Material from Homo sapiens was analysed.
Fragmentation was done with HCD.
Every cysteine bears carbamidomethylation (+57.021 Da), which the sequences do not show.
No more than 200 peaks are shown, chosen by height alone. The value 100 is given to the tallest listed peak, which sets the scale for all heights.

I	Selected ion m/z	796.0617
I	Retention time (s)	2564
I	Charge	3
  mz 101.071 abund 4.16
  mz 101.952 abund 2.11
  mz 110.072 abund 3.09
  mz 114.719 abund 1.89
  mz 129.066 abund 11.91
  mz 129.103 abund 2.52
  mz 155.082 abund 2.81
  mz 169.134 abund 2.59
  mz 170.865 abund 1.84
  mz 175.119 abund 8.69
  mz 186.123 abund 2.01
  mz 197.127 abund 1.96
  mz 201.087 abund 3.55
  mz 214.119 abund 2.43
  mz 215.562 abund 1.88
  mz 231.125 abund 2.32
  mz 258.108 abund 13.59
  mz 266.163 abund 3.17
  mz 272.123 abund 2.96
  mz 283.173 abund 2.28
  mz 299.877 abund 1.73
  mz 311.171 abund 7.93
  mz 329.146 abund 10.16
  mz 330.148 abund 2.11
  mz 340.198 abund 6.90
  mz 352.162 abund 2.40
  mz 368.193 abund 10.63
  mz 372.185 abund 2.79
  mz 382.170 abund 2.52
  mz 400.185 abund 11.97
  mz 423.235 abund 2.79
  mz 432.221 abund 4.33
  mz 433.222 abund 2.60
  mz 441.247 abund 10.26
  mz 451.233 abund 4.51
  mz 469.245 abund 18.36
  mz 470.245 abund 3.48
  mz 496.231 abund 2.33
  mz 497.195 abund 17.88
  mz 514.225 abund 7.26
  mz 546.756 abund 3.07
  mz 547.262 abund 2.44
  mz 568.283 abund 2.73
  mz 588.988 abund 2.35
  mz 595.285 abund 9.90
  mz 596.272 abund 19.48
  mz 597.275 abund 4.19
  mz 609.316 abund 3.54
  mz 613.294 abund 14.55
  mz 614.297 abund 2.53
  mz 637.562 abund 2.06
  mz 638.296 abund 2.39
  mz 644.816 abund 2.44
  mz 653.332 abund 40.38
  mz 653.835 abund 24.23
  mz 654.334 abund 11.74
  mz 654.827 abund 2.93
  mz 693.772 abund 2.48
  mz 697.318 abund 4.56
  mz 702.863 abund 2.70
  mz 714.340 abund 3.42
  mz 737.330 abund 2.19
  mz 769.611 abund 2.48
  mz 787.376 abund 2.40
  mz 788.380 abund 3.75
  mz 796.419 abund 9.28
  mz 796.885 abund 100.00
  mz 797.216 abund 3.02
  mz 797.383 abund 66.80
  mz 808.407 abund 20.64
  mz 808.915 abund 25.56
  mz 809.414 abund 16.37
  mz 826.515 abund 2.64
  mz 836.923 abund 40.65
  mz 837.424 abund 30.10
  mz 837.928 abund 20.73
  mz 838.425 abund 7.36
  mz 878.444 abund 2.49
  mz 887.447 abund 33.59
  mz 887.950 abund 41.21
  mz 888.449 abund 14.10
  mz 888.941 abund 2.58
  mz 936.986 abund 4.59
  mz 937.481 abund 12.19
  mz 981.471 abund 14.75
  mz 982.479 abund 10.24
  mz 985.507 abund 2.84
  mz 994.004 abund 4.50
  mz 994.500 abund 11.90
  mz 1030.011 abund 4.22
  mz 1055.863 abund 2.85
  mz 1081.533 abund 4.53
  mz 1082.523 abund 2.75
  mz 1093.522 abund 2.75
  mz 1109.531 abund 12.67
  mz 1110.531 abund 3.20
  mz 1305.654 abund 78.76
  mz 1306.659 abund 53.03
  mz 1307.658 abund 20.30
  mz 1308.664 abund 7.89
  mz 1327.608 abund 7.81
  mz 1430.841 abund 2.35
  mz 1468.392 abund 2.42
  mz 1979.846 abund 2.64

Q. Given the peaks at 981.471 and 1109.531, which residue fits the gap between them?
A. With a residue mass of 128.059, glutamine (Q) matches the gap of 128.060.

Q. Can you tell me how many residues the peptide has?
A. 25 residues long.

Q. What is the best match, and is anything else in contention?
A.
1) GAEAANVTGPGGVPVQGSKYAADRN | 99%

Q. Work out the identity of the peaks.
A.
ion	m/z
y9	981.471
y10 +Q	1109.531
y12 +PV	1305.654
y12++	653.332
y13++ +V	702.863
y16++ +PGG	808.407
y17++ +G	836.923
y18++ +T	887.447
y19++ +V	936.986
y20++ +N	994.004
b2 +GA	129.066
b3 +E	258.108
b4 +A	329.146
b5 +A	400.185
b6 +N	514.225
b7 +V	613.294
b8 +T	714.340
b13	1081.533
y10-NH3++	546.756
y12-NH3++	644.816
y18-H2O++	878.444
b5-H2O	382.170
b6-NH3	497.195
b7-H2O	595.285
b7-NH3	596.272
b8-NH3	697.318
a2	101.071
a5	372.185
int(GP)	155.082
int(VP-CO)	169.134
int(NV-CO)	186.123
int(VP)	197.127
int(AE)	201.087
int(NV)	214.119
int(AEA)	272.123
int(PGGV)	311.171
b4 isotope	330.148
y10-NH3++ isotope	547.262
b7-NH3 isotope	597.275
b7 isotope	614.297
y12++ isotope	653.835
y12++ 2nd isotope	654.334
y16++ isotope	808.915
y16++ 2nd isotope	809.414
y17++ isotope	837.424
y17++ 2nd isotope	837.928
y17++ 3rd isotope	838.425
y18++ isotope	887.950
y18++ 2nd isotope	888.449
y9 isotope	982.479
y10 isotope	1110.531
y12 isotope	1306.659
y12 2nd isotope	1307.658
y12 3rd isotope	1308.664

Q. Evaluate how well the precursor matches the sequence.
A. Calculated m/z: 796.0630; error: -1.7 ppm.

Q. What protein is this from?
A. Y-box-binding protein 1 (YBX1, P67809), residues 119 to 143.

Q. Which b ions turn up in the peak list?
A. b2, b3, b4, b5, b6, b7, b8 and b13.

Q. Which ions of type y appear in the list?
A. y9, y10, y12, y13, y16, y17, y18, y19 and y20.